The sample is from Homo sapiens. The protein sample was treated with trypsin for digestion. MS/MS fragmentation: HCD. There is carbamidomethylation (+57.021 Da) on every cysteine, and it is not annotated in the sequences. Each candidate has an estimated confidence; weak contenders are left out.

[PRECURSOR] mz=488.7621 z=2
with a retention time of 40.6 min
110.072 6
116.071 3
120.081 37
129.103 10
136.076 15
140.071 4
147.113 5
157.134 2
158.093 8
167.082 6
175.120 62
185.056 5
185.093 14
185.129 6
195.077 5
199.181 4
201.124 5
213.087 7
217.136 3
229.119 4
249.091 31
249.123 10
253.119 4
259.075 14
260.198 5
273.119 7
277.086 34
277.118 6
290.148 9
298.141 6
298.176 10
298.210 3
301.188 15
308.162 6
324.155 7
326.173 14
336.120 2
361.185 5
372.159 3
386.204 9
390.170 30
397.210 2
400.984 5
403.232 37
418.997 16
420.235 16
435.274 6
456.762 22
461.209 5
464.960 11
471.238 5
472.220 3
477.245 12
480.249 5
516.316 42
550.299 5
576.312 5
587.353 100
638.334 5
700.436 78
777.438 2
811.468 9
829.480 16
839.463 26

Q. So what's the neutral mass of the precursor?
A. 975.510 Da, the result of (m/z minus 1.00728) times 2.

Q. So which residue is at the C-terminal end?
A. The residue is arginine (R).

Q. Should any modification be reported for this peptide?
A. Modified: yes (oxidation on M1).

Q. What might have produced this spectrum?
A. {"M[+15.9949]ELAILDR": "99%"}

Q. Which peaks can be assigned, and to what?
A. 175.120: y1, 290.148: y2, 403.232: y3, 516.316: y4, 587.353: y5, 700.436: y6, 829.480: y7, 277.086: b2, 390.170: b3, 461.209: b4, 158.093: y1-NH3, 273.119: y2-NH3, 386.204: y3-NH3, 811.468: y7-H2O, 213.087: b2-CH4SO, 259.075: b2-H2O, 326.173: b3-CH4SO, 372.159: b3-H2O, 397.210: b4-CH4SO, 249.091: a2, 456.762: precursor-CH4SO²⁺, 480.249: precursor-NH3²⁺, 157.134: internal LA-CO, 185.129: internal LA, 201.124: internal LD-CO, 229.119: internal LD

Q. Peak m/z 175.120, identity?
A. Peak m/z 175.120 -> y1: the last residue (R), charge 1+.

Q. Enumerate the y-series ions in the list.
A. y1, y2, y3, y4, y5, y6 and y7.